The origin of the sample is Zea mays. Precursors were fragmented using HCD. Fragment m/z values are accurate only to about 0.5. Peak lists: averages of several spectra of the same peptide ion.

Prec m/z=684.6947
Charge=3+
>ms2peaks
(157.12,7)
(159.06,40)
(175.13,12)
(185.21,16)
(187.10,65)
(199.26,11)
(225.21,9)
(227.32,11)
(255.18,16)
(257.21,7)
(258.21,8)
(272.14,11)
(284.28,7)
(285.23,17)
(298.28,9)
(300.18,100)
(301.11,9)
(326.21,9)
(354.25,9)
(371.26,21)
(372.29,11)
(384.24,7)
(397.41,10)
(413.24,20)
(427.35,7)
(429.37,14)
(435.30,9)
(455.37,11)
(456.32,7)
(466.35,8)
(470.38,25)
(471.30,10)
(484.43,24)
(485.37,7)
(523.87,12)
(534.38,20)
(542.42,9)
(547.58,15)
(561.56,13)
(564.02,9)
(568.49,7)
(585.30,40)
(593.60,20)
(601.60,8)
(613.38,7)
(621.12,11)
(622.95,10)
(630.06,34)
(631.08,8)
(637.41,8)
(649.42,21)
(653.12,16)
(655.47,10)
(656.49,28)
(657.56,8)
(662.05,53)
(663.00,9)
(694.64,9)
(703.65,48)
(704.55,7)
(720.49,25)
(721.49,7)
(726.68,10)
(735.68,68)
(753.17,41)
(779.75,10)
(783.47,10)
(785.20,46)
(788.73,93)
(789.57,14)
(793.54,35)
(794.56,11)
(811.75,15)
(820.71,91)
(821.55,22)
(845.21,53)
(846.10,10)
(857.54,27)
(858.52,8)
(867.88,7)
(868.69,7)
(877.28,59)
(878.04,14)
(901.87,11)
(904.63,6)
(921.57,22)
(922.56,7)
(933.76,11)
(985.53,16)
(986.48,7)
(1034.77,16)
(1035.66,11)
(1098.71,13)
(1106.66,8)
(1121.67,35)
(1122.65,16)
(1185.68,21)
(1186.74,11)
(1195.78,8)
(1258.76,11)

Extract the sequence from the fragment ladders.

Precursor at m/z 684.6947 and 3+, hence neutral mass 2051.062 Da.

The y series is read from the C-terminus and starts from water plus a proton (19.018):
y1 175.13: +156.11 = R
y3 435.30: +260.17 = tentatively E + M, or F + L/I, or L/I + M(+15.99), or P + Y, order unknown
y4 534.38: +99.08 = V
y5 649.42: +115.04 = D
y6 720.49: +71.07 = A
y7 857.54: +137.05 = H
y8 985.53: +127.99 = K/Q
y9 1098.71: +113.18 = L/I
y10 1185.68: +86.97 = S
Delta mass, final y ion to intact peptide (MH+): 866.39 = a gap, left open

Stepping through the b ions from the N-terminus, beginning from a proton (1.007):
b? 187.10: +186.09 = tentatively W, or A + D, or E + G, or S + V, order unknown
b? 300.18: +113.08 = L/I
b? 413.24: +113.06 = L/I
b? 484.43: +71.19 = A
b? 1195.78: +711.35 = a gap, left open

b 484.43 plus y 1185.68 differs from the neutral mass plus two protons by 382.97 = a gap, left open

Partial sequence: {186.09}LLA{382.97}SL(K/Q)HADV{260.17}R. L = Leu or Ile.

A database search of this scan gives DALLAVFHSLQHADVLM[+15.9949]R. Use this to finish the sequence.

- DA: calculated 186.064, observed 186.09
- VFH: calculated 383.196, observed 382.97
- LM[+15.9949]: calculated 260.119, observed 260.17
Its calculated mass is 2051.062 Da, and the precursor gives 2051.062.

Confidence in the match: secure, 99%
Assignments: y1-H2O (157.12) | a2 (159.06) | y1 (175.13) | b2 (187.10) | b3 (300.18) | b4 (413.24) | y7++ (429.37) | y3 (435.30) | b5-H2O (466.35) | b5 (484.43) | b5 isotope (485.37) | y4 (534.38) | y15+++ (585.30) | y10++ (593.60) | y5 (649.42) | y11++ (662.05) | y6 (720.49) | y6 isotope (721.49) | y12++ (735.68) | y13++ (785.20) | y14++ (820.71) | y7 (857.54) | y7 isotope (858.52) | y15++ (877.28) | y16++ (933.76) | y8 (985.53) | y8 isotope (986.48) | y9 (1098.71) | y10 (1185.68) | y10 isotope (1186.74) | b11 (1195.78)